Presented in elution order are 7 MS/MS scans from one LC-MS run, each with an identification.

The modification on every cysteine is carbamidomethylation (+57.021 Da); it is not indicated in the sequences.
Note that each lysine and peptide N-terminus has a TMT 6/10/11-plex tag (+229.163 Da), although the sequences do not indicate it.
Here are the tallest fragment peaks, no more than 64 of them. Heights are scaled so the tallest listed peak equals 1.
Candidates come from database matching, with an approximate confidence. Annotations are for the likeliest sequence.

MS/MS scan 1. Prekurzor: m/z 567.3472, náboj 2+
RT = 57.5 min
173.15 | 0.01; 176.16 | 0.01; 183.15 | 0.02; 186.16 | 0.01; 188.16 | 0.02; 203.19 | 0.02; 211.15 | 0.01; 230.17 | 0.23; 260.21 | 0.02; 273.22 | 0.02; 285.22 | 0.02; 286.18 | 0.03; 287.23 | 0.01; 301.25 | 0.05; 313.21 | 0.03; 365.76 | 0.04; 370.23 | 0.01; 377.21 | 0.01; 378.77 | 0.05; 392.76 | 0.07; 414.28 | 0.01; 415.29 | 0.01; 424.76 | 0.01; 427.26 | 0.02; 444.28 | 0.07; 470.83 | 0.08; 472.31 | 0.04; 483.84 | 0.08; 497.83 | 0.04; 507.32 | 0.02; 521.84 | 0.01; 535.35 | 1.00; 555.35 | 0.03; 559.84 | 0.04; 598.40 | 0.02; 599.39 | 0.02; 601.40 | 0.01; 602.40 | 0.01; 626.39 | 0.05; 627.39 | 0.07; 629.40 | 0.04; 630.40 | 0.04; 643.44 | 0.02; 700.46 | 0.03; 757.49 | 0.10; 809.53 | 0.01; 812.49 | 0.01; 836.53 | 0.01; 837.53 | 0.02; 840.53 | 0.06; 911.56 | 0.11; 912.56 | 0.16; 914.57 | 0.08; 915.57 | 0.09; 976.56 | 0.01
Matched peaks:
- intact tag, 230.17
- y3, 286.18
- b2-64, 370.23
- b1, 377.21
- b4^2, 424.76
- b3-64, 427.26
- precursor-64^2, 535.35
- y4, 643.44
- y5, 700.46
- y6, 757.49
Proposed sequence: M[Oxidation]GGKPIG (good, 90%)
Error: +10.4 ppm | Matched intensity: 46% | Source protein: Rhamnan synthesis F (Dhaf_4462, B8FVR3)

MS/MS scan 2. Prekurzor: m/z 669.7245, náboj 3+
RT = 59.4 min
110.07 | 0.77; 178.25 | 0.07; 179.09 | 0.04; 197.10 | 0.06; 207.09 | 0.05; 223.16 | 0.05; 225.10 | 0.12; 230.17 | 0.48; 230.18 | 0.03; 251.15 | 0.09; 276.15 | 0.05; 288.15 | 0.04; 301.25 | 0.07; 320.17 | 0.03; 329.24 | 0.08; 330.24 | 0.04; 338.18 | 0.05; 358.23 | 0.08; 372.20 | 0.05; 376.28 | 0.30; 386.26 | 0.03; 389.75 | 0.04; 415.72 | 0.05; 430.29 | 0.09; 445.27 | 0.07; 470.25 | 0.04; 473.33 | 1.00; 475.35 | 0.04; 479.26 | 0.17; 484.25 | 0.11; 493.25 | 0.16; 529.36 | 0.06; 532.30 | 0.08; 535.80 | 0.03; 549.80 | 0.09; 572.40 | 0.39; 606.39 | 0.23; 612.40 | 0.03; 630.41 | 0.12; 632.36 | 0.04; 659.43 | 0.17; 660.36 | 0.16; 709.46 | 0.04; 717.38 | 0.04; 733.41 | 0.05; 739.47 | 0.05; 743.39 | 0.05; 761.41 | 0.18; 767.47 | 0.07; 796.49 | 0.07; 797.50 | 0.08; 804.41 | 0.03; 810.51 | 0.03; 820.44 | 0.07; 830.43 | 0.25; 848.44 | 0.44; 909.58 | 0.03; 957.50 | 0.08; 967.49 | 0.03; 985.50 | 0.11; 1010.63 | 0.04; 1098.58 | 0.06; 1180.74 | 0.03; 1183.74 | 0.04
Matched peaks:
- imm(H), 110.07
- int(SH-28), 197.10
- int(SH-18), 207.09
- int(HL-28), 223.16
- int(SH), 225.10
- intact tag, 230.17
- int(HL), 251.15
- int(SHL-18), 320.17
- a1, 330.24
- int(SHL), 338.18
- b1, 358.23
- y1, 376.28
- y5-18^2, 389.75
- b2, 445.27
- y2, 473.33
- b7-18^2, 484.25
- b7^2, 493.25
- b3, 532.30
- b8^2, 549.80
- y3, 572.40
- a4, 632.36
- y4, 659.43
- b4, 660.36
- a5, 733.41
- b5-18, 743.39
- b5, 761.41
- y5, 796.49
- a6, 820.44
- b6-18, 830.43
- b6, 848.44
- y6, 909.58
- a7, 957.50
- b7-18, 967.49
- b7, 985.50
- b8, 1098.58
Proposed sequence: QSSQTSHLIHSVPK (firm, 99%)
Error: +10.1 ppm | Matched intensity: 77% | Source protein: 5-carboxymethyl-2-hydroxymuconate Delta-isomerase (Dhaf_3056, B8G018)

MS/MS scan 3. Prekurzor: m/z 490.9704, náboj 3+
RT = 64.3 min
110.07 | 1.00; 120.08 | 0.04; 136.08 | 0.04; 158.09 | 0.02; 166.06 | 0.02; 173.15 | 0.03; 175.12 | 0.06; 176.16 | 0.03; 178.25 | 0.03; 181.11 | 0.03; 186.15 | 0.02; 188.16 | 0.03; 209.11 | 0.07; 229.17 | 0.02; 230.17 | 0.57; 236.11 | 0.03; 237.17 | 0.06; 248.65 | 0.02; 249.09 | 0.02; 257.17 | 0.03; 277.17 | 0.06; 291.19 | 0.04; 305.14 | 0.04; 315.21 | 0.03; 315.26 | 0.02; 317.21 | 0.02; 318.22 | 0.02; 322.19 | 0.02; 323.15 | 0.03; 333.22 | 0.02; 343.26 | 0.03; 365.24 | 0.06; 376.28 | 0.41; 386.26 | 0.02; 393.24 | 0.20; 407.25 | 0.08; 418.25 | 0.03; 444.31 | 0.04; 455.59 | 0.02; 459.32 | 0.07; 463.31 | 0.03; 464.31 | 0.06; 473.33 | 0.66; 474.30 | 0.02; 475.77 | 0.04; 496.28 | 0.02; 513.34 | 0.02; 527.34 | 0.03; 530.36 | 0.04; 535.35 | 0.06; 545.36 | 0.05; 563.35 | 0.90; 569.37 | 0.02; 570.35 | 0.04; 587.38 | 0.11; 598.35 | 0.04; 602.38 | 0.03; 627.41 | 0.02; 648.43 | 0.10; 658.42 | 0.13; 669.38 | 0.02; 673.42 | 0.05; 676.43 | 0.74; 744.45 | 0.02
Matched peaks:
- imm(H), 110.07
- imm(Y), 136.08
- int(HA-28), 181.11
- int(HA), 209.11
- intact tag, 230.17
- y2^2, 237.17
- int(ALH), 322.19
- int(HAN), 323.15
- a1, 365.24
- y1, 376.28
- b1, 393.24
- b5^2, 407.25
- a2, 464.31
- y2, 473.33
- b2-18, 474.30
- a3, 535.35
- b3, 563.35
- y3-18, 569.37
- y3-17, 570.35
- y3, 587.38
- a4, 648.43
- y4, 658.42
- b4, 676.43
Proposed sequence: YVALHANPK (firm, 99%)
Error: +9.1 ppm | Matched intensity: 81% | Source protein: ABC-type phosphate transport system periplasmic component-like protein (Dhaf_1989, B8FRB3)

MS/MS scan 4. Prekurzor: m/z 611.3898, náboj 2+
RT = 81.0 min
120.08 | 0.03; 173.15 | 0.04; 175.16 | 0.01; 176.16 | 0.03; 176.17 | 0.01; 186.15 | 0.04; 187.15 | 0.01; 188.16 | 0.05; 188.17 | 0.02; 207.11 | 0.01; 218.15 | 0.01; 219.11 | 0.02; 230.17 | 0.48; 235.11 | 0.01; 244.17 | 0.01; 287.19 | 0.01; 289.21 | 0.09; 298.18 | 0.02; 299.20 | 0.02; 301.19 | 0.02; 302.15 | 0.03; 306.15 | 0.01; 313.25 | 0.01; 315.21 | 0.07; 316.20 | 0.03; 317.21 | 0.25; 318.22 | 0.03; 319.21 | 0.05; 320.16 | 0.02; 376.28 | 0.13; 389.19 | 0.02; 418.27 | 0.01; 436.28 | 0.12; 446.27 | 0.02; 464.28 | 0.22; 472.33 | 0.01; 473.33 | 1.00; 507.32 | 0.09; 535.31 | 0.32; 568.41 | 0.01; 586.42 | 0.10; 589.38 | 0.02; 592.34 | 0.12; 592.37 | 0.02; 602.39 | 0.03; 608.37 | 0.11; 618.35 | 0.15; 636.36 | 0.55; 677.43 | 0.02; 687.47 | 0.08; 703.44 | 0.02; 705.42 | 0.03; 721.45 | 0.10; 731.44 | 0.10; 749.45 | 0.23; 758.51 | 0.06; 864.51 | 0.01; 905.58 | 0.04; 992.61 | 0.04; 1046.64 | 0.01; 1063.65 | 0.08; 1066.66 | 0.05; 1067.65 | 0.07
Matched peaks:
- imm(F), 120.08
- int(FA), 219.11
- intact tag, 230.17
- a1, 289.21
- int(FAT-18), 302.15
- b1, 317.21
- int(FAT), 320.16
- y1, 376.28
- a2, 436.28
- b2-18, 446.27
- b2, 464.28
- y2, 473.33
- a3, 507.32
- b3, 535.31
- y3-18, 568.41
- y3, 586.42
- precursor-18^2, 602.39
- a4, 608.37
- b4-18, 618.35
- b4, 636.36
- y4, 687.47
- a5, 721.45
- b5-18, 731.44
- b5, 749.45
- y5, 758.51
- y6, 905.58
Proposed sequence: SFATLPK (firm, 99%)
Error: +9.5 ppm | Matched intensity: 81% | Source protein: tryptophan synthase (Dhaf_0861, B8FX38)

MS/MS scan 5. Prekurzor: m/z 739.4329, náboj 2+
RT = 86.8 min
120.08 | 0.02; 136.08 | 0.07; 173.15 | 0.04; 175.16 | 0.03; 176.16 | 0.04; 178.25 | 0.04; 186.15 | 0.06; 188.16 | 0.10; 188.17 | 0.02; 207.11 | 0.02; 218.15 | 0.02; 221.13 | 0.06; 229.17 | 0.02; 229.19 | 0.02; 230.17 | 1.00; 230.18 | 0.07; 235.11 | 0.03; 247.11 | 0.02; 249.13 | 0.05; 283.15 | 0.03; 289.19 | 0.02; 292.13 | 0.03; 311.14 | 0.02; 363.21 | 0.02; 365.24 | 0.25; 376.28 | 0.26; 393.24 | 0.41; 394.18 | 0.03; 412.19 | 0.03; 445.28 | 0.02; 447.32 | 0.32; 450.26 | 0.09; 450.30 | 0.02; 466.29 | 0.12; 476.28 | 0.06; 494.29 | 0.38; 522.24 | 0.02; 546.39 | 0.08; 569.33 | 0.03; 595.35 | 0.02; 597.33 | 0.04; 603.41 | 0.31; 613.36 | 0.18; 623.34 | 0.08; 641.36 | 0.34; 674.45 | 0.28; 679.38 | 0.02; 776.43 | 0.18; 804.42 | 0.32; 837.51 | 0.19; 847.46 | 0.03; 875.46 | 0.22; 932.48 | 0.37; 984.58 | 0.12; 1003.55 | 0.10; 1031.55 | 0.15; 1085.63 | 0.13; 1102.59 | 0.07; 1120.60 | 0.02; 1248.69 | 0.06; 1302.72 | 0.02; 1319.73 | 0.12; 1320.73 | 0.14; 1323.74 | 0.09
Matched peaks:
- imm(F), 120.08
- imm(Y), 136.08
- int(YA-28), 207.11
- int(TF-28), 221.13
- intact tag, 230.17
- int(YA), 235.11
- int(TF), 249.13
- int(FY-28), 283.15
- int(YAG), 292.13
- int(FY), 311.14
- a1, 365.24
- y1, 376.28
- b1, 393.24
- int(TFY-18), 394.18
- int(TFY), 412.19
- y2, 447.32
- a2, 466.29
- b2-18, 476.28
- b2, 494.29
- y3, 546.39
- y4, 603.41
- a3, 613.36
- b3-18, 623.34
- b3, 641.36
- y5, 674.45
- a4, 776.43
- b4, 804.42
- y6, 837.51
- a5, 847.46
- b5, 875.46
- b6, 932.48
- y7, 984.58
- a7, 1003.55
- b7, 1031.55
- y8, 1085.63
- b8, 1102.59
Proposed sequence: YTFYAGVAK (firm, 99%)
Error: +8.8 ppm | Matched intensity: 84% | Source protein: Rubrerythrin (Dhaf_0382, B8G1S6)

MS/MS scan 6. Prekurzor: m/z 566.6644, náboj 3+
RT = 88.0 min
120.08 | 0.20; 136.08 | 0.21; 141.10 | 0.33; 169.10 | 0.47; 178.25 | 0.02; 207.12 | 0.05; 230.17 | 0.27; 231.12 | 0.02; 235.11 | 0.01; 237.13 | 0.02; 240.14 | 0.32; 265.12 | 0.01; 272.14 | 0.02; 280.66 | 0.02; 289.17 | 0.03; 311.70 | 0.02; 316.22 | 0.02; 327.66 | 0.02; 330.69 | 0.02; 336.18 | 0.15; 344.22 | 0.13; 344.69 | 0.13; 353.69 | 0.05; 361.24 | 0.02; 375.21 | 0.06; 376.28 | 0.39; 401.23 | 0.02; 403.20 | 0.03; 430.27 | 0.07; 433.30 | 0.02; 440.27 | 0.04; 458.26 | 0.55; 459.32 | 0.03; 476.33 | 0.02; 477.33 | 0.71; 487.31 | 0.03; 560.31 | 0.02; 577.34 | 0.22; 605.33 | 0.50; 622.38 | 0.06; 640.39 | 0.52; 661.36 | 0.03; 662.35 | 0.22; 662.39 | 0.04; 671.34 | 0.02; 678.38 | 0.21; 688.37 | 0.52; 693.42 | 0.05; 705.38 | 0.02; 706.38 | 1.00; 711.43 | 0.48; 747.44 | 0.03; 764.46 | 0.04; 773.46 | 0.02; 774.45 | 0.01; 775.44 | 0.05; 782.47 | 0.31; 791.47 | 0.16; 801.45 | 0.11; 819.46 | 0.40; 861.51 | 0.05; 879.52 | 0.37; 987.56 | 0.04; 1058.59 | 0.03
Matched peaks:
- imm(F), 120.08
- imm(Y), 136.08
- int(PA-28), 141.10
- int(PA), 169.10
- int(AY-28), 207.12
- intact tag, 230.17
- int(AY), 235.11
- int(YT-28), 237.13
- int(PAA), 240.14
- int(YT), 265.12
- y3-18^2, 311.70
- a1, 316.22
- b1, 344.22
- y1, 376.28
- int(PAAY), 403.20
- a2, 430.27
- y6^2, 440.27
- b2, 458.26
- y2-18, 459.32
- y2, 477.33
- a3, 577.34
- b3, 605.33
- y3-18, 622.38
- y3, 640.39
- a4, 678.38
- b4-18, 688.37
- y4-18, 693.42
- b4, 706.38
- y4, 711.43
- y5-18, 764.46
- y5, 782.47
- a5, 791.47
- b5-18, 801.45
- b5, 819.46
- y6-18, 861.51
- y6, 879.52
- b7, 987.56
- b8, 1058.59
Proposed sequence: NNFTIPAAYTK (firm, 99%)
Error: +9.4 ppm | Matched intensity: 89% | Source protein: Propeptide PepSY amd peptidase M4 (Dhaf_1316, B8G254)

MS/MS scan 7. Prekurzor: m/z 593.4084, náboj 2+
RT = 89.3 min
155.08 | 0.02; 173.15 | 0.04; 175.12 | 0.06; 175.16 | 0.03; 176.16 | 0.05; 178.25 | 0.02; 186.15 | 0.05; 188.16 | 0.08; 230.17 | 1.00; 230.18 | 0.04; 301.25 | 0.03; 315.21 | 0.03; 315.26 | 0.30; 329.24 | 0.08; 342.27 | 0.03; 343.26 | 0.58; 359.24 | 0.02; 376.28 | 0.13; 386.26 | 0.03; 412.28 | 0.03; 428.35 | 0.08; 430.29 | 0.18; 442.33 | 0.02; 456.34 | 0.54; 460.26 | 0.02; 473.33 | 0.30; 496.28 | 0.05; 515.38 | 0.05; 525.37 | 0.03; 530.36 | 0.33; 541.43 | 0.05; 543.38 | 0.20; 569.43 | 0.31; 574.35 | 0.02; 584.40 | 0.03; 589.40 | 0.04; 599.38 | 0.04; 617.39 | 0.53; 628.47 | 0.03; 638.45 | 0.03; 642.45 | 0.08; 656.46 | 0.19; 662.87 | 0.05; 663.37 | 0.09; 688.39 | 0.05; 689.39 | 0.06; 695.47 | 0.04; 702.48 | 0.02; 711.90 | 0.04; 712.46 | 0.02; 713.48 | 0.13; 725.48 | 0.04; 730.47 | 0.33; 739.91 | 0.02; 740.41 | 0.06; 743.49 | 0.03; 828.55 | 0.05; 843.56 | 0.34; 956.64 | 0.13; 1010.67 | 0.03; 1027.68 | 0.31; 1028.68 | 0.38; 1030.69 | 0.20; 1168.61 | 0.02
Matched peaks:
- int(GP), 155.08
- intact tag, 230.17
- a1, 315.26
- b1, 343.26
- y1, 376.28
- a2, 428.35
- b2, 456.34
- y2, 473.33
- y3, 530.36
- a3, 541.43
- b3, 569.43
- precursor-18^2, 584.40
- y4-18, 599.38
- y4, 617.39
- a4, 628.47
- b4-18, 638.45
- b4, 656.46
- b5-18, 695.47
- y5-18, 712.46
- b5, 713.48
- y5, 730.47
- y6, 843.56
Proposed sequence: LLLSGPK (firm, 99%)
Error: +10.5 ppm | Matched intensity: 65% | Source protein: CRISPR-associated endoribonuclease (Dhaf_3942, B8FSG8)

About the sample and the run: Species sampled: Desulfitobacterium hafniense DCB-2. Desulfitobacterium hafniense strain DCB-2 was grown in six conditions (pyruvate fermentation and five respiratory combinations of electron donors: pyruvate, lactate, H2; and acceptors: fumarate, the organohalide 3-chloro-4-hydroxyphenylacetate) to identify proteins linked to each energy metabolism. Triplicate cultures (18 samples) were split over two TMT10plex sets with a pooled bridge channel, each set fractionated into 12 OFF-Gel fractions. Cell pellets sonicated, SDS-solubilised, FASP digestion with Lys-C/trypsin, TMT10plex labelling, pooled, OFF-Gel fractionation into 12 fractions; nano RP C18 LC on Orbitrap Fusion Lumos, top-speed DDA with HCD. Experimental condition: strain: DCB-2; material: cells; extract: OFF-Gel peptide fraction; fraction: 12. The digesting enzyme was trypsin. Fragmentation by HCD; spectra measured on Orbitrap Fusion Lumos.